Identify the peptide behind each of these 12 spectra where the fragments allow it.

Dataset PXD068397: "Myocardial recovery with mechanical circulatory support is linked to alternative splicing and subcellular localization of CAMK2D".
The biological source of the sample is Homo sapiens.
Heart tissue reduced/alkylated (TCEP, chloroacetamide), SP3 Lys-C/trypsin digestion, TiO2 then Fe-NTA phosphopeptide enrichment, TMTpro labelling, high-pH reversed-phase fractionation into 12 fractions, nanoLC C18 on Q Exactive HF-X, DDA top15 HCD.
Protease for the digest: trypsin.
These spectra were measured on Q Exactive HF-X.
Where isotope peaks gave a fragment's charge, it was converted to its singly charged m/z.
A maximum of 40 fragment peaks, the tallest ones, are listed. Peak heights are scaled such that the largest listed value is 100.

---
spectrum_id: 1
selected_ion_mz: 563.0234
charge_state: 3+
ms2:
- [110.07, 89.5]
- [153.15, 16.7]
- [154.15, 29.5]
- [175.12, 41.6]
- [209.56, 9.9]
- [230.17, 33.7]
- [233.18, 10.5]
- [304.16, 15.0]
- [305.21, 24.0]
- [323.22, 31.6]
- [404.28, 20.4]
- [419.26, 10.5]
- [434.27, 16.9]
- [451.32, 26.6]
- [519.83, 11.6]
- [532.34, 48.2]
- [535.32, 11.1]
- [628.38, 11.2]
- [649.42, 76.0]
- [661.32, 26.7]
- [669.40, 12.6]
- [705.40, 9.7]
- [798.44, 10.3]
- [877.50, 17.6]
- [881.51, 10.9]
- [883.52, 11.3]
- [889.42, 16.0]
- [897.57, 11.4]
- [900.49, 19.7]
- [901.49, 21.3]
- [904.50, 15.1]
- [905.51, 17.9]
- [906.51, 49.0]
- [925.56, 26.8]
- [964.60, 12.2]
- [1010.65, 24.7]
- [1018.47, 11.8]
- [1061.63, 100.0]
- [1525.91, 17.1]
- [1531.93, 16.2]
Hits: none found

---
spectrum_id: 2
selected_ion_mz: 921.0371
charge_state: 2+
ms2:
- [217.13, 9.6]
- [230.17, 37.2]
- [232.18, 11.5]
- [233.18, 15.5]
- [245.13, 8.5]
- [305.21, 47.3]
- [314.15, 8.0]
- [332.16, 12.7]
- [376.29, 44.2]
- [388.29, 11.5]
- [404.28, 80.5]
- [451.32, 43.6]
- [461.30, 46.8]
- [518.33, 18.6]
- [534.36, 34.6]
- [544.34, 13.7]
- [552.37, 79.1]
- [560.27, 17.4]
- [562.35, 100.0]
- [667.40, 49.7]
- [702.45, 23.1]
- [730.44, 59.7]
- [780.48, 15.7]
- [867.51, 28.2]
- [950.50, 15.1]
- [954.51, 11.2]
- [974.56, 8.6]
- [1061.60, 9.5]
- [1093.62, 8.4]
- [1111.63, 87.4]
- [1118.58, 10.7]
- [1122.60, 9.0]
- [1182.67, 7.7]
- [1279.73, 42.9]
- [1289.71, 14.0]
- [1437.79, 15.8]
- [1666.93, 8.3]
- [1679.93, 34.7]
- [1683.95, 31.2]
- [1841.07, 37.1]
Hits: no reliable match

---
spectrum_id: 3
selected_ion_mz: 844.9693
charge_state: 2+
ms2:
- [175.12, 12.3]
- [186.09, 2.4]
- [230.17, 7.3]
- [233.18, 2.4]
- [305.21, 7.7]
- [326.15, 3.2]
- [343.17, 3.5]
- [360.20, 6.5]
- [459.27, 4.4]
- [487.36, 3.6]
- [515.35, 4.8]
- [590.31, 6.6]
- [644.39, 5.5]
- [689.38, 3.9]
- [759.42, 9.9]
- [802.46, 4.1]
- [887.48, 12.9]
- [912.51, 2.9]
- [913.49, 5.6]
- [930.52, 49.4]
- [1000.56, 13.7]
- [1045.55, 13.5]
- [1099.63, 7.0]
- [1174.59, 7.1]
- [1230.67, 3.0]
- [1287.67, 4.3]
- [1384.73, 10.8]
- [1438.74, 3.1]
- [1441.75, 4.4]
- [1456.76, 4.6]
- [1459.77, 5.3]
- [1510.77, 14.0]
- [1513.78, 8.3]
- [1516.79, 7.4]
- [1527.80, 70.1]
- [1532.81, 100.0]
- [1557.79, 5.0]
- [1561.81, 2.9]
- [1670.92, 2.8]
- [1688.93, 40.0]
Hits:
- [TMTpro]-PLEDQLVMVGQR (confidence 0.90)
Calculated mass: 1687.9252 Da | Order not shown by the fragments: G10-Q11
Labelled peaks: y1 175.12, y3 360.20, y4 459.27, y5 590.31, y6 689.38, y7 802.46, y8 930.52, y9 1045.55, y10 1174.59, y11 1287.67, b2 515.35, b3 644.39, b4 759.42, b5 887.48, b6 1000.56, b7 1099.63, b8 1230.67, y3-NH3 343.17, y8-NH3 913.49, a2 487.36, prec 1688.93, tag ion 305.21

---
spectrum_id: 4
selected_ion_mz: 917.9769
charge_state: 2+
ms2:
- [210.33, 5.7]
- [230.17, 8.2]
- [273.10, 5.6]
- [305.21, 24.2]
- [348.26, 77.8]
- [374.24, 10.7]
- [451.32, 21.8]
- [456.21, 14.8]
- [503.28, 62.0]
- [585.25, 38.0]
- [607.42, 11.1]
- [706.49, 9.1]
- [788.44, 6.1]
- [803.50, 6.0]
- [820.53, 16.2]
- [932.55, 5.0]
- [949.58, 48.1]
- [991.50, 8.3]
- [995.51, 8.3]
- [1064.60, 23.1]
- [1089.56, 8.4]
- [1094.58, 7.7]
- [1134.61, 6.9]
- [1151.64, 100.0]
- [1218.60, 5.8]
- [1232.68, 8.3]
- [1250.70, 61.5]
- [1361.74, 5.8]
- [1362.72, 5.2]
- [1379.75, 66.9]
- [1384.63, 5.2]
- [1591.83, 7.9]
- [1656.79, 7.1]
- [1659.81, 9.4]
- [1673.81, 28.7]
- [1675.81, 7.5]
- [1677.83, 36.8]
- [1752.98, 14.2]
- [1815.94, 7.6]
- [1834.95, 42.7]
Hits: unknown

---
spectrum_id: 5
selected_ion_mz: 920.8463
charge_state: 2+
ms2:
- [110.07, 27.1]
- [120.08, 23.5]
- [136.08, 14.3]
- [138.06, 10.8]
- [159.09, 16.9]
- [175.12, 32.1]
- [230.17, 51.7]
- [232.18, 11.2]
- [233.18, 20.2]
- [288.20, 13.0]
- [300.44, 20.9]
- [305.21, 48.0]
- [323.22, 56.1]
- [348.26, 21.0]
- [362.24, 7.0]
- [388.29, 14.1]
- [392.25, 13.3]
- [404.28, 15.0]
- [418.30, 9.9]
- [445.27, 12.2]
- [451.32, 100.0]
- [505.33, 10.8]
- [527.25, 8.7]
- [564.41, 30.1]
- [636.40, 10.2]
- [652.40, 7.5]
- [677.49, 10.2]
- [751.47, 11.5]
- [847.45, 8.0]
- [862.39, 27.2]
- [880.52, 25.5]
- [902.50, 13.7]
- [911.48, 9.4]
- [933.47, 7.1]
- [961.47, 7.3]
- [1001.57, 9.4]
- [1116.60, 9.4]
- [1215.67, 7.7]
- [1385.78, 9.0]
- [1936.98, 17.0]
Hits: unknown

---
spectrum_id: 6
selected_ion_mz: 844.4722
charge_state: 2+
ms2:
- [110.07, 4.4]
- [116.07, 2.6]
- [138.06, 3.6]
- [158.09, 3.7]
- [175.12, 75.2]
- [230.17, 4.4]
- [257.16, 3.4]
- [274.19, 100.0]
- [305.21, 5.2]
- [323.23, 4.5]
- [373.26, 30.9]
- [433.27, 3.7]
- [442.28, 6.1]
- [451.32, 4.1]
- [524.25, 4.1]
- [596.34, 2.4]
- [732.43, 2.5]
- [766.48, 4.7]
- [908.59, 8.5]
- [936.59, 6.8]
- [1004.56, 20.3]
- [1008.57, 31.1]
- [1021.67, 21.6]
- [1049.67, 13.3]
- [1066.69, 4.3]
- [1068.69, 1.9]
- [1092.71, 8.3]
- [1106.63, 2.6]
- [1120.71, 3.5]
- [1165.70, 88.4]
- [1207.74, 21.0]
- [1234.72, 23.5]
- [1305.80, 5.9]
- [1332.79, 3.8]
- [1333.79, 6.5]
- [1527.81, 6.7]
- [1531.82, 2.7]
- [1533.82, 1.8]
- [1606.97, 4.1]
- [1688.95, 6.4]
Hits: not identified

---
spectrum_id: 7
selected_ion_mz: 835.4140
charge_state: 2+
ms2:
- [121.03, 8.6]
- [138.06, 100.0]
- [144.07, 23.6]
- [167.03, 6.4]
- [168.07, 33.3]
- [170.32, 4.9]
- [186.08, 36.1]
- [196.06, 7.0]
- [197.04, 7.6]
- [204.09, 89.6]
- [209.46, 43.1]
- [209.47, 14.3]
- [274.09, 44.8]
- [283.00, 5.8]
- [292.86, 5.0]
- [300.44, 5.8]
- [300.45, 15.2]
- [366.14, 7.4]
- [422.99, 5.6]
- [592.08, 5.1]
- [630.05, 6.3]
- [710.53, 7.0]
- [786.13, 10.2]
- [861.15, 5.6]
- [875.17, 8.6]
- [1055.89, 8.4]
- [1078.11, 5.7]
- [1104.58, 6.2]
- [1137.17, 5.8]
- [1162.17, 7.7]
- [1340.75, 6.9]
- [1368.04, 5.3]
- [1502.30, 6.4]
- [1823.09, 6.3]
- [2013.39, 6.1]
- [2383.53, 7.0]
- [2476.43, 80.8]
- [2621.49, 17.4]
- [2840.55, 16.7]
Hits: none found

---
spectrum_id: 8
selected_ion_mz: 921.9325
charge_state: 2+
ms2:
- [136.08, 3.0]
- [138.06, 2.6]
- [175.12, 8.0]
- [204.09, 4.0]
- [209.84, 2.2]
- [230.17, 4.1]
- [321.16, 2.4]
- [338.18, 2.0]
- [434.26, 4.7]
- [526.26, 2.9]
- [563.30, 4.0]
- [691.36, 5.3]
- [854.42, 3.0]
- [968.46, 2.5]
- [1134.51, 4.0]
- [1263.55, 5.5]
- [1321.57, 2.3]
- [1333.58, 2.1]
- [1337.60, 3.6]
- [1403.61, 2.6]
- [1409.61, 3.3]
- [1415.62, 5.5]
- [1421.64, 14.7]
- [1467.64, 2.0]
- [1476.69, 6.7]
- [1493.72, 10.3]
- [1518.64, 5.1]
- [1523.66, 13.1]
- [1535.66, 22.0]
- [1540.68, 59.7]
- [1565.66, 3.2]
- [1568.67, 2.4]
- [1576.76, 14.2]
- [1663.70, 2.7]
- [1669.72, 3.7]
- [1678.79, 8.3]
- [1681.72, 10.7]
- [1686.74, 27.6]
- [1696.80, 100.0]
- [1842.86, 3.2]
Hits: none found

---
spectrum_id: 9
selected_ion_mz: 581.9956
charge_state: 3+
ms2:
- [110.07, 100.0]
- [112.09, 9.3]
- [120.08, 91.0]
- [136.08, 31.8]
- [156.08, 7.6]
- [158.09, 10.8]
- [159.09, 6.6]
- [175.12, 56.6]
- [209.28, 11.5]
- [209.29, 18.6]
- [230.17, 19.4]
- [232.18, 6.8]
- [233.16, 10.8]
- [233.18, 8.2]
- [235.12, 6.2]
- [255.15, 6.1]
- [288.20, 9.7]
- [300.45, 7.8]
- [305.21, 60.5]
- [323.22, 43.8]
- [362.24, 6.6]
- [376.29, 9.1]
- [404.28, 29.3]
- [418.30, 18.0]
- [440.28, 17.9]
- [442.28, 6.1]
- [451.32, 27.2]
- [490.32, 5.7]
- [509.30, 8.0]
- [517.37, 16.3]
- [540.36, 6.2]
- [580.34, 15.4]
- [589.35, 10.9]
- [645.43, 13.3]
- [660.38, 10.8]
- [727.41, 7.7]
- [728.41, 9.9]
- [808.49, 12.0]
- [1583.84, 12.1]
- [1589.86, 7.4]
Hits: unidentified

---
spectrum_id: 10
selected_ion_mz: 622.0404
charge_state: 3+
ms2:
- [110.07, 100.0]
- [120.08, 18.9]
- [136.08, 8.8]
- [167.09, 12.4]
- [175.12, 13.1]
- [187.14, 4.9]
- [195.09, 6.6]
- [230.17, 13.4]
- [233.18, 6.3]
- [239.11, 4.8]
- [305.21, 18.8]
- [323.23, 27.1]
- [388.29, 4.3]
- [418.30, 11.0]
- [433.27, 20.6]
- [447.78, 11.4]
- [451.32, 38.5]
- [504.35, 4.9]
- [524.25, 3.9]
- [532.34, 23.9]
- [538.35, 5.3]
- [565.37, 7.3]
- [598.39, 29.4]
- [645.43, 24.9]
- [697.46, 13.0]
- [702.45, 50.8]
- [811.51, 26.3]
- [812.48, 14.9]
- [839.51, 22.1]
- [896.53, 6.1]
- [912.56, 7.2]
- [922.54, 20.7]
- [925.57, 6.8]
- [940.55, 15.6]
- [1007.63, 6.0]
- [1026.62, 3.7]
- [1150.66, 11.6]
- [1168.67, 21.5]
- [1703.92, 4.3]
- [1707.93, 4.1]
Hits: no peptide assigned

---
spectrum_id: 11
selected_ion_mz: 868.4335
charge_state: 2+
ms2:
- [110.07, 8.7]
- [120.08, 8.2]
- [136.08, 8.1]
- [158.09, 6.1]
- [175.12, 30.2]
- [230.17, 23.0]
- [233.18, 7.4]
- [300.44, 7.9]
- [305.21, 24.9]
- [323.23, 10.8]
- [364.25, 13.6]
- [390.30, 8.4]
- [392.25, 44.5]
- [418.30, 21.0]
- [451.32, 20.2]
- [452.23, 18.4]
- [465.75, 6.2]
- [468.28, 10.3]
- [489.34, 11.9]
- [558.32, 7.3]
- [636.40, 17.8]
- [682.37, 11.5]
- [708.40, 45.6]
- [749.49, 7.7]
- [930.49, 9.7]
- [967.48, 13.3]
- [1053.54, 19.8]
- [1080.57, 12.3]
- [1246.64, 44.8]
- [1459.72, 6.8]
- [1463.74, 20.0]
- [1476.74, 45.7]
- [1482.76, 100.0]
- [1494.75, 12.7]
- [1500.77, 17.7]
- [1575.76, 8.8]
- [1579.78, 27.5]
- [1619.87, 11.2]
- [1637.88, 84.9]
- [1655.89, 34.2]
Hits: unknown

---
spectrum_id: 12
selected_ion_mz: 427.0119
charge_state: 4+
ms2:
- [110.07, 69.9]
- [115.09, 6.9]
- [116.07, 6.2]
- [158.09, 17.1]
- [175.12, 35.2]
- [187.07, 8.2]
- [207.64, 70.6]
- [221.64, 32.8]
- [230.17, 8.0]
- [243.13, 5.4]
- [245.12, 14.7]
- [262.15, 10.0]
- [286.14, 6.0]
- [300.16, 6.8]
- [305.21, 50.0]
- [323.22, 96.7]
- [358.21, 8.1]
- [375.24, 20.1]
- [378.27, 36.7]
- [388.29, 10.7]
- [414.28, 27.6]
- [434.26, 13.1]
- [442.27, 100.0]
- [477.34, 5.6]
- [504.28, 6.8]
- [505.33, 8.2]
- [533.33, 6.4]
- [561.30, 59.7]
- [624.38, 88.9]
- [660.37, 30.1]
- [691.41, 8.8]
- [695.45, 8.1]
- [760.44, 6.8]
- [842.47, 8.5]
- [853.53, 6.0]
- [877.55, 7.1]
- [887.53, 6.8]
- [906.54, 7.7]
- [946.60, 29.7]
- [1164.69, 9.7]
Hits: no peptide assigned